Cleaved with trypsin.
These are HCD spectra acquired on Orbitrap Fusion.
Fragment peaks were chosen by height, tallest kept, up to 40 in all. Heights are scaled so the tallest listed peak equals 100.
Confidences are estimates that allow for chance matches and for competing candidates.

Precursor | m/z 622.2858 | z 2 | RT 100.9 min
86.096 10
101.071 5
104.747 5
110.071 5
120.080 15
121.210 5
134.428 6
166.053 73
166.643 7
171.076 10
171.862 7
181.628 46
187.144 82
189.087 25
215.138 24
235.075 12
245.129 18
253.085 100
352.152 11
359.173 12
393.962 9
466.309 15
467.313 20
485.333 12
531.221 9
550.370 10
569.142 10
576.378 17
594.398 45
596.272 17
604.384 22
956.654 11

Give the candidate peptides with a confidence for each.
TIFGDNPFVSM[+15.9949]
Estimated confidence: secure

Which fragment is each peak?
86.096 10 imm(L/I)
101.071 5 ?
104.747 5 ?
110.071 5 ?
120.080 15 imm(F)
121.210 5 ?
134.428 6 ?
166.053 73 y(1)
166.643 7 ?
171.076 10 ?
171.862 7 ?
181.628 46 ?
187.144 82 a(2)
189.087 25 y(2)-CH4SO
215.138 24 b(2)
235.075 12 y(2)-H2O
245.129 18 int(PF)
253.085 100 y(2)
352.152 11 y(3)
359.173 12 int(NPF)
393.962 9 ?
466.309 15 ?
467.313 20 ?
485.333 12 ?
531.221 9 ?
550.370 10 ?
569.142 10 ?
576.378 17 ?
594.398 45 ?
596.272 17 y(5)
604.384 22 ?
956.654 11 ?

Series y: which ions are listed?
y1, y2, y3 and y5.

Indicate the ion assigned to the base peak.
You are looking at y(2) at m/z 253.085, which corresponds to the last 2 residues (SM), charge 1+.